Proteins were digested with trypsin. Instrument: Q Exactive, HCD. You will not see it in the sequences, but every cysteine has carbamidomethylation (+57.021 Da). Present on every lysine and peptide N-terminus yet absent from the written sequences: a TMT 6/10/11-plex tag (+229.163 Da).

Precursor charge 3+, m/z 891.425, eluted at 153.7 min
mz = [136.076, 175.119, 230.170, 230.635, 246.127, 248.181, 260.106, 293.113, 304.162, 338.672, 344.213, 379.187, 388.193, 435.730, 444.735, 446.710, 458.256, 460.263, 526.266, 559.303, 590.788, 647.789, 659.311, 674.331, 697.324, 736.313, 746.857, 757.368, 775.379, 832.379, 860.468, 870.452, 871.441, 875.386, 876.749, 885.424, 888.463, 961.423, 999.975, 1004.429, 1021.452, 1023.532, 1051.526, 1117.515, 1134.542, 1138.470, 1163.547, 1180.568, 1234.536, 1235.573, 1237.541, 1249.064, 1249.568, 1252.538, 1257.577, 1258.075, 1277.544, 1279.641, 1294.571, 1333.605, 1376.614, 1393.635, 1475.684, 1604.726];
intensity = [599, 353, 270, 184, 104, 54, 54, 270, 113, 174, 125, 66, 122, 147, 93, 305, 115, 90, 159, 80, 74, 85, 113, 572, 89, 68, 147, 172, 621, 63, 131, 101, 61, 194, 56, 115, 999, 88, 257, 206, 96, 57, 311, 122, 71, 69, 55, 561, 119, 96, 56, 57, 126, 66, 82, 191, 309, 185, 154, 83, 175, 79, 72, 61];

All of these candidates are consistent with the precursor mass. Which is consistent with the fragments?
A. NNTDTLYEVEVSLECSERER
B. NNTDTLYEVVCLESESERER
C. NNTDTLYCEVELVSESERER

The answer is B, NNTDTLYEVVCLESESERER.

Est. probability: 0.99
Matched peaks: y1+ 175.119 | y2+ 304.162 | y3+ 460.263 | y3++ 230.635 | y5++ 338.672 | y7++ 446.710 | y8+ 1021.452 | y9+ 1134.542 | y10+ 1294.571 | y10++ 647.789 | y11+ 1393.635 | y11++ 697.324 | y12++ 746.857 | y16++ 999.975 | b1+ 344.213 | b2+ 458.256 | b3+ 559.303 | b4+ 674.331 | b5+ 775.379 | b6+ 888.463 | b7+ 1051.526 | b8+ 1180.568 | b9+ 1279.641 | y5-NH3+ 659.311 | y7-NH3+ 875.386 | y8-NH3+ 1004.429 | y9-NH3+ 1117.515 | y10-NH3+ 1277.544 | y11-NH3+ 1376.614 | y12-NH3+ 1475.684 | y13-NH3+ 1604.726 | b5-H2O+ 757.368 | b6-H2O+ 870.452 | b6-NH3+ 871.441 | b8-NH3+ 1163.547 | a6+ 860.468 | a7+ 1023.532 | p-H2O+++ 885.424 | internal-VC 260.106 | internal-YE 293.113 | imm Y 136.076 | cleaved tag 230.170